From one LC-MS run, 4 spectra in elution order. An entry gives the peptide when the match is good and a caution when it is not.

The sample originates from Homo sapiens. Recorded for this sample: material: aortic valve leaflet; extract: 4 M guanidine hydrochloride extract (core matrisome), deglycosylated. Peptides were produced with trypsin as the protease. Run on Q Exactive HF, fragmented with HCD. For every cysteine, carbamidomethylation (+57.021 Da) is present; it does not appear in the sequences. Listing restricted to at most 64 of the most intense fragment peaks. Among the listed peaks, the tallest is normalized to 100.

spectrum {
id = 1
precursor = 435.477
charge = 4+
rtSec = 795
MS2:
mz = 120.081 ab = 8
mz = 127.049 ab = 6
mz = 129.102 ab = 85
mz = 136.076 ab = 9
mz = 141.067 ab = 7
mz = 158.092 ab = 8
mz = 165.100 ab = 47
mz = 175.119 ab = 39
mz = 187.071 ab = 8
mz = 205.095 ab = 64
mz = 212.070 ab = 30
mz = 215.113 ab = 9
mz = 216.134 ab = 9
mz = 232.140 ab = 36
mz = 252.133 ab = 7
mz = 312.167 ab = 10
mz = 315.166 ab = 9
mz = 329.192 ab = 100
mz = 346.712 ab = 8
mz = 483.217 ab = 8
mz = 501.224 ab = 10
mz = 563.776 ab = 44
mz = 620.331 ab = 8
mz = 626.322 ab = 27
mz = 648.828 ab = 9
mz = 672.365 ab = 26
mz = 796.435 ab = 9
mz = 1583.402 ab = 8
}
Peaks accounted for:
175.119  y1
232.140  y2
329.192  y3
165.100  y3(2+)
187.071  b2
315.166  b3
501.224  b5
563.776  b11(2+)
648.828  b13(2+)
158.092  y1-NH3
215.113  y2-NH3
312.167  y3-NH3
483.217  b5-H2O
626.322  int P(+15.99)GLRGE
Peptide call: GEKGEP(+15.99)GLRGEIGNPGR, probability 0.65

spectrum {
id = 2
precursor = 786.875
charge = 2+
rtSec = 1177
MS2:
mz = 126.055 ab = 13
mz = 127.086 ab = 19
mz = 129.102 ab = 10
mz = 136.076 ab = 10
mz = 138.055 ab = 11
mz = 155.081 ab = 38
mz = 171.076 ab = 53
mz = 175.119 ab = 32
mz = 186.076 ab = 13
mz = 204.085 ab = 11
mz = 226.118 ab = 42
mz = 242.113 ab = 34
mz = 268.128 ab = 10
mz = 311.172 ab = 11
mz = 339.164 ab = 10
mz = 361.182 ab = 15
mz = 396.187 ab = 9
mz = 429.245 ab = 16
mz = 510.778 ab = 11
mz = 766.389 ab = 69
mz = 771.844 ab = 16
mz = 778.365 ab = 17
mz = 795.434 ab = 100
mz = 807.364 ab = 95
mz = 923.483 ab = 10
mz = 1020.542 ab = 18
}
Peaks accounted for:
175.119  y1
361.182  y3
807.364  y7
155.081  b2
268.128  b3
766.389  b8
127.086  a2
778.365  parent-NH3(2+)
171.076  int P(+15.99)G
Peptide call: GPP(+15.99)GLRGDP(+15.99)GFEGER, probability 0.35

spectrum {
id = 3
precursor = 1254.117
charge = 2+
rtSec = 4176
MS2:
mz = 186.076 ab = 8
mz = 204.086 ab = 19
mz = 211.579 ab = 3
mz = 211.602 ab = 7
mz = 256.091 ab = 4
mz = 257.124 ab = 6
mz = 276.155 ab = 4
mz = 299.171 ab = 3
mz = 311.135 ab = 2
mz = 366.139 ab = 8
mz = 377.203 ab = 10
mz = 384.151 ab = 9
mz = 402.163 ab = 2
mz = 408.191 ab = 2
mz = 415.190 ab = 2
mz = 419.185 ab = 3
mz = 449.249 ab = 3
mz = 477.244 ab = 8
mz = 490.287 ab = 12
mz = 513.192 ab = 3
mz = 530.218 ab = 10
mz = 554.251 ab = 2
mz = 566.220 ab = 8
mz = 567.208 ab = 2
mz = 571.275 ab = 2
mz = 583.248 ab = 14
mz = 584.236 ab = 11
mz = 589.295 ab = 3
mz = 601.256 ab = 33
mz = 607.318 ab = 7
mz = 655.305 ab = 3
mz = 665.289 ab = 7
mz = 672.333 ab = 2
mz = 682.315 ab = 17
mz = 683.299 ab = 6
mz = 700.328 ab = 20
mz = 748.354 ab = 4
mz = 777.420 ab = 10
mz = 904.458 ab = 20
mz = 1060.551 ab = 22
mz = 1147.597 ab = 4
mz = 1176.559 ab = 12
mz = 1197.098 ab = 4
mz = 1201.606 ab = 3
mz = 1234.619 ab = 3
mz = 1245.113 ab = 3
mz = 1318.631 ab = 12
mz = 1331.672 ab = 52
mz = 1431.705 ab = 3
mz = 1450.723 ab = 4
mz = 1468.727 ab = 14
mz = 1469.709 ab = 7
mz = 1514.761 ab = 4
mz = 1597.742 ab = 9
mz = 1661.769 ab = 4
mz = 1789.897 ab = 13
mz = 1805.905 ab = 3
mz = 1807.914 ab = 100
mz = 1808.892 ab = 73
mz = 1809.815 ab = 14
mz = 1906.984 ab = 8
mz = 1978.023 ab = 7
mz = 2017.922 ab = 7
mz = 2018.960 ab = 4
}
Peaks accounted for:
276.155  y2
377.203  y3
490.287  y4
1805.905  y16
402.163  b4
530.218  b5
601.256  b6
700.328  b7
1176.559  b11
256.091  b3-H2O
384.151  b4-H2O
513.192  b5-NH3
583.248  b6-H2O
584.236  b6-NH3
682.315  b7-H2O
683.299  b7-NH3
672.333  a7
299.171  int QAV
415.190  int GTQQ
477.244  int PLEH
Peptide call: DGTQQAVPLEHPSSPWGLN(+0.98)LTEK isolated at M+2, probability 0.90
Theoretical neutral mass: 2504.2183 Da | Intensity explained: 27% | Species: Homo sapiens

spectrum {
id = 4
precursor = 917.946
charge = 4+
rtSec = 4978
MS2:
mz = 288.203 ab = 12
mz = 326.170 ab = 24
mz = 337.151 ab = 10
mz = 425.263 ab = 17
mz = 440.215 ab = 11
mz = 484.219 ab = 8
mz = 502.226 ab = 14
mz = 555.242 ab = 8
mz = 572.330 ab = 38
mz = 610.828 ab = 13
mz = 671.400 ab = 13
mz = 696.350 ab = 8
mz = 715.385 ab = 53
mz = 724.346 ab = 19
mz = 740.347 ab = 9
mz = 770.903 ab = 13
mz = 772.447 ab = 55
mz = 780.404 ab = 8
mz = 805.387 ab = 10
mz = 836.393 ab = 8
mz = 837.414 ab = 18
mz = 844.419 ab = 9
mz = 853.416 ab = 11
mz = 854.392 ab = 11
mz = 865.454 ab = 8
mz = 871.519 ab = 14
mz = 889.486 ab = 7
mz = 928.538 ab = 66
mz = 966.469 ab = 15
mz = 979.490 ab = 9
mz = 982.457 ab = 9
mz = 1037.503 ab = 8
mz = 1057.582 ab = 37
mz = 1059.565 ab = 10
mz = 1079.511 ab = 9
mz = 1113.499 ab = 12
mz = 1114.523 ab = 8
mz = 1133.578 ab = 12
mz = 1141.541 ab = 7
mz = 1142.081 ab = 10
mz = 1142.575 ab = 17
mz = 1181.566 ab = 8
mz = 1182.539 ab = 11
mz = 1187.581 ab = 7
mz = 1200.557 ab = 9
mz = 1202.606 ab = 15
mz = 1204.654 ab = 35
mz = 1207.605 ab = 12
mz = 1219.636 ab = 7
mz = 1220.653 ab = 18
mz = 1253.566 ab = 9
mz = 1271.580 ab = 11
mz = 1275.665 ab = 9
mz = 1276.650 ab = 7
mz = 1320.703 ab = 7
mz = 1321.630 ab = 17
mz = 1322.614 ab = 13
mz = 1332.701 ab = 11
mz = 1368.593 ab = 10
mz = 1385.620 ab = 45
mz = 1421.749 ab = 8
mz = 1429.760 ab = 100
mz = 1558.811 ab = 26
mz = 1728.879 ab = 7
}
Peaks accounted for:
288.203  y2
425.263  y3
572.330  y4
671.400  y5
772.447  y6
871.519  y7
928.538  y8
1057.582  y9
1204.654  y10
1275.665  y11
1332.701  y12
1429.760  y13
715.385  y13(2+)
1558.811  y14
740.347  b7
853.416  b8
982.457  b9
1113.499  b10
1200.557  b11
1271.580  b12
1385.620  b13
770.903  y14-H2O(2+)
440.215  b5-CH4SO
836.393  b8-NH3
1182.539  b11-H2O
1253.566  b12-H2O
1321.630  b13-CH4SO
1368.593  b13-NH3
326.170  int PLD
Peptide call: GM(+15.99)N(+0.98)ALHVLEMSANPLDNNGIEPGAFEGVTVFHIR isolated at M+2, probability 0.90
Theoretical neutral mass: 3665.7607 Da | Intensity explained: 66% | Species: Homo sapiens